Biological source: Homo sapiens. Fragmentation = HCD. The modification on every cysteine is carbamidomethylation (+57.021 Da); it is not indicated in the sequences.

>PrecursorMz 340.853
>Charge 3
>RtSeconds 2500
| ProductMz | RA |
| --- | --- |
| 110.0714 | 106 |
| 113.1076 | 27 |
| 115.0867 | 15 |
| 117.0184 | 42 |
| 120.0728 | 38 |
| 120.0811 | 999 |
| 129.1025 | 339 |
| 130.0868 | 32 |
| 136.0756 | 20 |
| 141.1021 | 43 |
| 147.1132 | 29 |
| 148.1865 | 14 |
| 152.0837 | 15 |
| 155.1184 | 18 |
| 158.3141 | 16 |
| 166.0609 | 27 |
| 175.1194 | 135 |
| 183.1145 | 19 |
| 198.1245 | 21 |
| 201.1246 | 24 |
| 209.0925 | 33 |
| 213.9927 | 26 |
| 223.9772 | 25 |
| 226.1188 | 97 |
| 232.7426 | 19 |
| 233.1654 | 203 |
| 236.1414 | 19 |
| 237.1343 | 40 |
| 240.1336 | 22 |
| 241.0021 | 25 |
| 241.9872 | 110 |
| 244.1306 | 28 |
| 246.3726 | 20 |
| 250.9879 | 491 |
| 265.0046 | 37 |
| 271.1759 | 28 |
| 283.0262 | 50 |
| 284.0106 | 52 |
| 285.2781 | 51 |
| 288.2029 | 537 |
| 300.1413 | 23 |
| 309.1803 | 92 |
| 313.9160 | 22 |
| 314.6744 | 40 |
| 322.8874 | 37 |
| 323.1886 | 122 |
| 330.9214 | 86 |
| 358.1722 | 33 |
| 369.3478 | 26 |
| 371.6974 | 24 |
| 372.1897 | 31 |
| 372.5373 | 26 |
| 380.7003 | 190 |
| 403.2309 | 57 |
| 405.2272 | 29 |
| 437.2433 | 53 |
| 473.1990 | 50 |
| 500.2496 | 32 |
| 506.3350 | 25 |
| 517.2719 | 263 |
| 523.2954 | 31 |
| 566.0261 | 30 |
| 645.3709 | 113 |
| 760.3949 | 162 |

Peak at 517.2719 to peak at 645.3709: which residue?
Delta = 128.0990; match: lysine (K) (residue mass 128.0950).

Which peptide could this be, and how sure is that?
FIDKNDLR
Estimated confidence: very high

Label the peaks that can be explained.
y1+	175.1194
y2+	288.2029
y3+	403.2309
y4+	517.2719
y5+	645.3709
y5++	323.1886
y6+	760.3949
y6++	380.7003
y7++	437.2433
y2-NH3+	271.1759
y4-NH3+	500.2496
y5-NH3++	314.6744
y6-H2O++	371.6974
y6-NH3++	372.1897
b3-H2O+	358.1722
b4-NH3++	244.1306
a2+	233.1654
internal-DKND	473.1990
imm. F	120.0811

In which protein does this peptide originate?
Myosin regulatory light chain 2, ventricular/cardiac muscle isoform (MYL2, P10916), residues 43 to 50.